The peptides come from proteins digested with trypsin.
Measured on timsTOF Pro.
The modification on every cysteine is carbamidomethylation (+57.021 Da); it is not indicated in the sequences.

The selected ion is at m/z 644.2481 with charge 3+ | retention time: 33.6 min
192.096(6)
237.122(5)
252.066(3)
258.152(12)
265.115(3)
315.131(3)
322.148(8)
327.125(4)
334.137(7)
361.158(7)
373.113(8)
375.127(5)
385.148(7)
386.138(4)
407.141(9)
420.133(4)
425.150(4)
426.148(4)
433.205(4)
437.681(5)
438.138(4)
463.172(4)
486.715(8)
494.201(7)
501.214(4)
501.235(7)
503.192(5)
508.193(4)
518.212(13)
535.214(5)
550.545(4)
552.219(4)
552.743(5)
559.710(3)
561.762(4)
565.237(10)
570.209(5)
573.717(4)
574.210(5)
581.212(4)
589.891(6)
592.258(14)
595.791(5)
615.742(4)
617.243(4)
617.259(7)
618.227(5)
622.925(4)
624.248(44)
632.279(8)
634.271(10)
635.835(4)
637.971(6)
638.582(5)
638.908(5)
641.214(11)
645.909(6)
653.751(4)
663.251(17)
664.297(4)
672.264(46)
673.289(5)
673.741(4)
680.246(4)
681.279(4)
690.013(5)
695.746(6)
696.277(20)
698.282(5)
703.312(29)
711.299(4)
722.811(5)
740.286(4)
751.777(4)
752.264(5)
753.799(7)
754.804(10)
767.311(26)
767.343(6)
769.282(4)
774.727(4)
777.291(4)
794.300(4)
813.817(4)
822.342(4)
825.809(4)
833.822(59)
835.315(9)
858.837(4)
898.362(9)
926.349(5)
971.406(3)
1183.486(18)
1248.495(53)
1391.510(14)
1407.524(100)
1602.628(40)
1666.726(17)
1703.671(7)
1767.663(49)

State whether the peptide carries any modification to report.
Yes. Present: oxidation on M15.

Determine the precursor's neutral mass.
The m/z less the proton mass (1.00728), all multiplied by 3, is 1929.722 Da.

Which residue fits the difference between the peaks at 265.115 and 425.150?
The distance between the peaks is 160.035, which fits the residue mass of cysteine (C) with carbamidomethylation, 160.031.

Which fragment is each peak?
{"a2": 237.12, "b2": 265.12, "y2": 322.15, "internal CPD": 373.11, "b3-H2O": 407.14, "internal CVC": 420.13, "b3": 425.15, "b8-H2O++": 508.19, "y9++": 518.21, "internal PDHMA": 552.22, "y5": 565.24, "b9-H2O++": 573.72, "y15+++": 589.89, "y11-NH3++": 615.74, "b10++": 618.23, "y11++": 624.25, "y6-CH4SO": 632.28, "prec-NH3+++": 638.58, "y12-NH3++": 695.75, "y6": 696.28, "y7-CH4SO": 703.31, "y13++": 753.80, "y7": 767.31, "y14++": 833.82, "y8": 898.36, "y11-CH4SO": 1183.49, "y12": 1407.52, "y14-CH4SO": 1602.63, "y15-CH4SO": 1703.67, "y15": 1767.66}

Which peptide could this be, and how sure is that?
{"YTCVCPDHMAMGADM(ox)R": "near certain"}